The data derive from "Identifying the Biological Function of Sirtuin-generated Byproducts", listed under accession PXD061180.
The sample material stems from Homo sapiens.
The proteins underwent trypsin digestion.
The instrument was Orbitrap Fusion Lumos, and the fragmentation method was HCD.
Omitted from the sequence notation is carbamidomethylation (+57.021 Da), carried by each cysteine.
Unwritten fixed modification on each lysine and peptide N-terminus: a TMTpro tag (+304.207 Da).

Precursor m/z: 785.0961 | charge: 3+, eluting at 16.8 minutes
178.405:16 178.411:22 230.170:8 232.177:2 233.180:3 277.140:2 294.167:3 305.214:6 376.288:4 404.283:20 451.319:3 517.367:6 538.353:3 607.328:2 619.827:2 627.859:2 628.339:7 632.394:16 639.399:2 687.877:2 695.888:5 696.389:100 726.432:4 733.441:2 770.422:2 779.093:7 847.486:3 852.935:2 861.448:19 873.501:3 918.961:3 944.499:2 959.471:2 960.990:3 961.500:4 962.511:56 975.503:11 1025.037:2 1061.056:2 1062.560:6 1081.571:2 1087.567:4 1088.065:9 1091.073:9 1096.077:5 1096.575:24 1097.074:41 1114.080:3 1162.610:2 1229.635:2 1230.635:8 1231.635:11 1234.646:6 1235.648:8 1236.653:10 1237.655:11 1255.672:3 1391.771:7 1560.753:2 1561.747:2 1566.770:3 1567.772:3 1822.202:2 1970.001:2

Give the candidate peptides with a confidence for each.
VIDTNDHRPQFSTSK (prob. 0.99)

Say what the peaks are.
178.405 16 ?
178.411 22 ?
230.170 8 ?
232.177 2 ?
233.180 3 ?
277.140 2 ?
294.167 3 int. HR
305.214 6 intact tag
376.288 4 a1+
404.283 20 b1+
451.319 3 y1+
517.367 6 b2+
538.353 3 y2+
607.328 2 ?
619.827 2 b8-NH3++
627.859 2 y8++
628.339 7 b8++
632.394 16 b3+
639.399 2 y3+
687.877 2 y9-NH3++
695.888 5 ?
696.389 100 y9++
726.432 4 y4+
733.441 2 b4+
770.422 2 ?
779.093 7 prec-H2O+++
847.486 3 b5+
852.935 2 y12-NH3++
861.448 19 y12++
873.501 3 y5+
918.961 3 y13++
944.499 2 b6-H2O+
959.471 2 ?
960.990 3 ?
961.500 4 ?
962.511 56 b6+
975.503 11 y14++
1025.037 2 ?
1061.056 2 ?
1062.560 6 ?
1081.571 2 ?
1087.567 4 ?
1088.065 9 ?
1091.073 9 ?
1096.077 5 ?
1096.575 24 ?
1097.074 41 ?
1114.080 3 ?
1162.610 2 ?
1229.635 2 ?
1230.635 8 ?
1231.635 11 ?
1234.646 6 ?
1235.648 8 ?
1236.653 10 ?
1237.655 11 b8-H2O+
1255.672 3 b8+
1391.771 7 y9+
1560.753 2 ?
1561.747 2 ?
1566.770 3 ?
1567.772 3 ?
1822.202 2 ?
1970.001 2 ?